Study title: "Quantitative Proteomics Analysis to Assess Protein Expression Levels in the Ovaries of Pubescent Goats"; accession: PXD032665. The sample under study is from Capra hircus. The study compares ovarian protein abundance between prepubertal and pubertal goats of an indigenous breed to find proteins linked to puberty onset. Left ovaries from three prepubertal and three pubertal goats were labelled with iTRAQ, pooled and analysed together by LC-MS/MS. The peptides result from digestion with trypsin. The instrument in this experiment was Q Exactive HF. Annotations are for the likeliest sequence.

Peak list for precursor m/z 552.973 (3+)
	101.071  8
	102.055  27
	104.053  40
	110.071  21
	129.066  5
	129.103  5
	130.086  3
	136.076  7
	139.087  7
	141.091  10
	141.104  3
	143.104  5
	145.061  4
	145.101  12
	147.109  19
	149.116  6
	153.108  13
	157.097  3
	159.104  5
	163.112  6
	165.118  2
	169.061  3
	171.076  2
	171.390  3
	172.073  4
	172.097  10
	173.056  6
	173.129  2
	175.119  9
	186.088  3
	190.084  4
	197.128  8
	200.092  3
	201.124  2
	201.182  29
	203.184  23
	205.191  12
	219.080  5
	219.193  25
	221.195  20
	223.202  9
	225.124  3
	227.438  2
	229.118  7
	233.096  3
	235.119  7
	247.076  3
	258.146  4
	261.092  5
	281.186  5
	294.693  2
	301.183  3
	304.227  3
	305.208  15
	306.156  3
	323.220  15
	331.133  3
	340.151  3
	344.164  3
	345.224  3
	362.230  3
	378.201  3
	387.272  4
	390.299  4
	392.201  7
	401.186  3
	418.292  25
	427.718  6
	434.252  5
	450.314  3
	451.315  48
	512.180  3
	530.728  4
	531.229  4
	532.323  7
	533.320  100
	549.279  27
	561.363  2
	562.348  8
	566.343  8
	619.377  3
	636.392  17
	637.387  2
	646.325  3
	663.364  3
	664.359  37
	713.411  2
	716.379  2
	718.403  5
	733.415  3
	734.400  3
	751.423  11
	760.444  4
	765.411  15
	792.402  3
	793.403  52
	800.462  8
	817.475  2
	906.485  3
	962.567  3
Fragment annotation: y1 +K[+304.2054] at 451.315, y3 +GQ at 636.392, y4 +D at 751.423, b1 +[+304.2054]-L at 418.292, b2 +D at 533.320, b3 +M at 664.359, b4 +E at 793.403, b5 +I at 906.485, y2-H2O at 561.363, y2-NH3 at 562.348, y4-H2O at 733.415, y4-NH3 at 734.400, a1 at 390.299, a4 at 765.411, Imm-Q at 101.071, Imm-E at 102.055, Imm-M at 104.053, intact tag at 305.208
Likeliest peptide: [+304.2054]-LDMEIDGQK[+304.2054] [99%]
Modifications: an iTRAQ 8-plex tag on the N-terminus and an iTRAQ 8-plex tag on K9; Calculated monoisotopic mass: 1655.9014 Da; Explained intensity: 45%; Bonds covered: 7 of 8; Neutral mass: 1655.897 Da; Order not fixed by the main ion series: G7-Q8